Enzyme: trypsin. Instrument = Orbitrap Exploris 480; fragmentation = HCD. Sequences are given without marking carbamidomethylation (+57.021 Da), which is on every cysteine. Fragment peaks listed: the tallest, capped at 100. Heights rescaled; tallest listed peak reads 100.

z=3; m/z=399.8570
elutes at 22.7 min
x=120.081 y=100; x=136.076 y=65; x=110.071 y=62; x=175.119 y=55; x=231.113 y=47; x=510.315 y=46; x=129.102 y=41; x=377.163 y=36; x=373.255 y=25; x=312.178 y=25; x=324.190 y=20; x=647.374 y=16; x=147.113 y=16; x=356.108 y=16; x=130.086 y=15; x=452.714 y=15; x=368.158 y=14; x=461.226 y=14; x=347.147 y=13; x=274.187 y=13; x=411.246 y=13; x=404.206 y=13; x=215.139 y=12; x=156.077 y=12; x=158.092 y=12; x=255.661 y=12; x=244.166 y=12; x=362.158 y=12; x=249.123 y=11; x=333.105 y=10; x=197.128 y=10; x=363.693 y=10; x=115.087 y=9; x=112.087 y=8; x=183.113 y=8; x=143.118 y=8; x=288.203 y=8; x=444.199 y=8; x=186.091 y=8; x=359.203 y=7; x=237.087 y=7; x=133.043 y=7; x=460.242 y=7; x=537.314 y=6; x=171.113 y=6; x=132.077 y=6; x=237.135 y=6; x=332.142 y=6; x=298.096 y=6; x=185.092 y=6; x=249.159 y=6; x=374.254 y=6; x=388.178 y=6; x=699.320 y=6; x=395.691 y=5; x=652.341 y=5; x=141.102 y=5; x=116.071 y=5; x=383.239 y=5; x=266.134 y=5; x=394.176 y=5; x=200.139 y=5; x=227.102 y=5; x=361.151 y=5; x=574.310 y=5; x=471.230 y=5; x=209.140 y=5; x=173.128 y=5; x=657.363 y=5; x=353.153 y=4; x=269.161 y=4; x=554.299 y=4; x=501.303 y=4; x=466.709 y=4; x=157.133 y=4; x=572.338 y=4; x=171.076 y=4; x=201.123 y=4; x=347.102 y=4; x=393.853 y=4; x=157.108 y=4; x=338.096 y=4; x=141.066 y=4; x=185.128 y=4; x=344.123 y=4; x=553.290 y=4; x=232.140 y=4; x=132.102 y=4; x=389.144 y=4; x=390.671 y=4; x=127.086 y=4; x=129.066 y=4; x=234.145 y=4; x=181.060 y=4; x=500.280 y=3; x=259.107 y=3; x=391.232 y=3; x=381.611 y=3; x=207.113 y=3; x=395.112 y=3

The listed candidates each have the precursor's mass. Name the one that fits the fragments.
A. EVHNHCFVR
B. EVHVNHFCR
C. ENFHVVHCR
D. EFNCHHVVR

It is D, EFNCHHVVR. Matched ions (b and y): 2 for A, 1 for B, 2 for C and 9 for D.

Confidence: high
Labelled peaks: 110.07 [Imm-H], 112.09 [Imm-R-NH3], 120.08 [Imm-F], 133.04 [Imm-C(cam)], 157.11 [y1-H2O], 158.09 [y1-NH3], 175.12 [y1], 249.12 [a2], 255.66 [y4^2+], 259.11 [b2-H2O], 274.19 [y2], 324.19 [y5^2+], 373.26 [y3], 393.85 [p-H2O^3+], 395.69 [y6-NH3^2+], 404.21 [y6^2+], 452.71 [y7-NH3^2+], 461.23 [y7^2+], 510.32 [y4], 647.37 [y5]